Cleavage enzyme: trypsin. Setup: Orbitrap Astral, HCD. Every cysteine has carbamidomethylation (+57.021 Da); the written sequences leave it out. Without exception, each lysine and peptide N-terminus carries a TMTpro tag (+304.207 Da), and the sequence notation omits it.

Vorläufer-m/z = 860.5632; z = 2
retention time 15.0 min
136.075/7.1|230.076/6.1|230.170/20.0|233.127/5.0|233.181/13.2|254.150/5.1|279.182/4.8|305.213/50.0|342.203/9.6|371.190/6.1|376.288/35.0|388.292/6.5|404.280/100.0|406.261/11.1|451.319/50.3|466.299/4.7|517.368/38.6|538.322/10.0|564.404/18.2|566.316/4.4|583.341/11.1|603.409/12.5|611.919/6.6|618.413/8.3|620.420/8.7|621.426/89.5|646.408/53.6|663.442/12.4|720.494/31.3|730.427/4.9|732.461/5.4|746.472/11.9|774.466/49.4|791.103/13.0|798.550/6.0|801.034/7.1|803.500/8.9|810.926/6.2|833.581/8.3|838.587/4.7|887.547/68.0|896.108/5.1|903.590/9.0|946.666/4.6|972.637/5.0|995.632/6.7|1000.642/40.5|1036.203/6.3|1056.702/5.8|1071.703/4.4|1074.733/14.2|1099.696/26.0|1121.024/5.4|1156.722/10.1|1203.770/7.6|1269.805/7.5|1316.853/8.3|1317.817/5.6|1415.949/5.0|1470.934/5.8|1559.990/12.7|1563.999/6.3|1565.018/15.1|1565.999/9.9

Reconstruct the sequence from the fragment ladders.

Precursor m/z 860.5632, charge 2+, neutral mass 1719.112 Da.

For the y series, read from the C-terminus and start from water plus a proton (19.018):
y1 451.319: +432.301 = K(+304.21)
y2 564.404: +113.085 = L/I
y3 621.426: +57.022 = G
y4 720.494: +99.068 = V
y5 833.581: +113.087 = L/I
y6 946.666: +113.085 = L/I
y7 1074.733: +128.067 = Q
y8 1203.770: +129.037 = E
y9 1316.853: +113.083 = L/I
Remainder from the last y ion to MH+: 403.27 = V with the terminal +304.21

The b ladder begins at 1.007 (a proton) and is read from the N-terminus:
b1 404.280: +403.273 = V with the terminal +304.21
b2 517.368: +113.088 = L/I
b3 646.408: +129.040 = E
b4 774.466: +128.058 = Q
b5 887.547: +113.081 = L/I
b6 1000.642: +113.095 = L/I
b7 1099.696: +99.054 = V
b8 1156.722: +57.026 = G
b9 1269.805: +113.083 = L/I
End of the b ladder to MH+ - H2O: 432.30 = K(+304.21)

The matching sequence is VIEQLLVGLK, which has a calculated mass of 1719.116 Da. Caveat: nothing in these steps tells L from I.

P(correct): 99%
Fragment ions: 451.32 = y1 | 564.40 = y2 | 621.43 = y3 | 720.49 = y4 | 833.58 = y5 | 946.67 = y6 | 1074.73 = y7 | 1203.77 = y8 | 1316.85 = y9 | 404.28 = b1 | 517.37 = b2 | 646.41 = b3 | 774.47 = b4 | 887.55 = b5 | 1000.64 = b6 | 1099.70 = b7 | 1156.72 = b8 | 1269.81 = b9 | 376.29 = a1 | 618.41 = a3 | 746.47 = a4 | 972.64 = a6 | 1071.70 = a7 | 371.19 = internal-IEQ | 305.21 = tag ion